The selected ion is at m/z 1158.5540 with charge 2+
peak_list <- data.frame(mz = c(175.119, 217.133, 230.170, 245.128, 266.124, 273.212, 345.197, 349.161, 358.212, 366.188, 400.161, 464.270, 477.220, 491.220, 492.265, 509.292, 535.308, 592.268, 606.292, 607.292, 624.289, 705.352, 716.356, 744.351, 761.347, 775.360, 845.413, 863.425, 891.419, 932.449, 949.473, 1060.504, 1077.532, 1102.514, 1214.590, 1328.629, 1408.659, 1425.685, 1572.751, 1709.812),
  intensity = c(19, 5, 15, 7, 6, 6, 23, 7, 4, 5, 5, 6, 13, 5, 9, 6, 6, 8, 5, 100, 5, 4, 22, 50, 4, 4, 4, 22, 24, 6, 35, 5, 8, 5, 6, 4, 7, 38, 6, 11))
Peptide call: [TMT6plex]-DFDHFPNHQPFITSNDR [almost certain]
PTMs: a TMT 6/10/11-plex tag on the N-terminus; Molecular formula: C101[13C]4H147N28[15N]O31; Share of listed intensity explained: 91%; Source protein: Cytochrome P450 9b2 (Cyp9b2, Q9V4I1); Protein positions: 97-113
Annotation:
y1 175.12
int FP-CO 217.13
whole tag 230.17
int FP 245.13
int HQ 266.12
b1 345.20
int PNH 349.16
int PFI 358.21
int FDH 400.16
a2 464.27
int PNHQ 477.22
y4 491.22
b2 492.27
y5 592.27
b3 607.29
y6 705.35
a4 716.36
b4 744.35
a5 863.43
b5 891.42
y8-NH3 932.45
y8 949.47
y9-NH3 1060.50
y9 1077.53
b7 1102.51
y10 1214.59
y11 1328.63
y12-NH3 1408.66
y12 1425.69
y13 1572.75
y14 1709.81

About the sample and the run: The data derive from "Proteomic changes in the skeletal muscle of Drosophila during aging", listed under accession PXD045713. The sample was sourced from Drosophila melanogaster. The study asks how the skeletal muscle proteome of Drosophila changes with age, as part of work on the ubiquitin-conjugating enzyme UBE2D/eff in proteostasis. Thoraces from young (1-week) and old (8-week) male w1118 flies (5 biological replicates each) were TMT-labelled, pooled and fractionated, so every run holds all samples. Digestion of the proteins employed trypsin. Instrument: Orbitrap Fusion, HCD.